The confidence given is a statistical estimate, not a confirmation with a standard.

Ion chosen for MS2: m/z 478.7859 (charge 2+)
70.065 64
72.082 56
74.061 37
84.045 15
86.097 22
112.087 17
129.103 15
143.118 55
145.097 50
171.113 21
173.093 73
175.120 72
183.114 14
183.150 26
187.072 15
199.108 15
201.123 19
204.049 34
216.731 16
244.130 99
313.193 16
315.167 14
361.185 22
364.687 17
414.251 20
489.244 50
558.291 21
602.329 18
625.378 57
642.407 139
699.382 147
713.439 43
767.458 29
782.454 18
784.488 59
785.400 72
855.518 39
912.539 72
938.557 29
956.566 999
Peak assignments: y1 +R 175.120, y5 642.407, y6 +A 713.439, y7 +A 784.488, y8 +A 855.518, b2 +TA 173.093, b3 +A 244.130, b4 +A 315.167, b8 782.454, y5-NH3 625.378, y5-NH3++ 313.193, y7-NH3 767.458, a1 74.061, a2 145.097, precursor 956.566, immonium P 70.065, immonium L/I 86.097, immonium R-NH3 112.087
Sequence: TAAAPTLRR (confident, 98%)
Formula: C40H73N15O12; Monoisotopic mass: 955.5563 Da; Cleavages seen: 5 of 8; From protein: Uncharacterized protein C19orf47 (C19orf47, Q8N9M1); Protein positions: 323-331; Taxon: Homo sapiens

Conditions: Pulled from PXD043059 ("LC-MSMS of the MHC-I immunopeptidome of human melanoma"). Sample source (organism): Homo sapiens. The sample: extract: MHC class I immunoprecipitated peptides. The peptides were measured without protease digestion. Instrument of acquisition: orbitrap.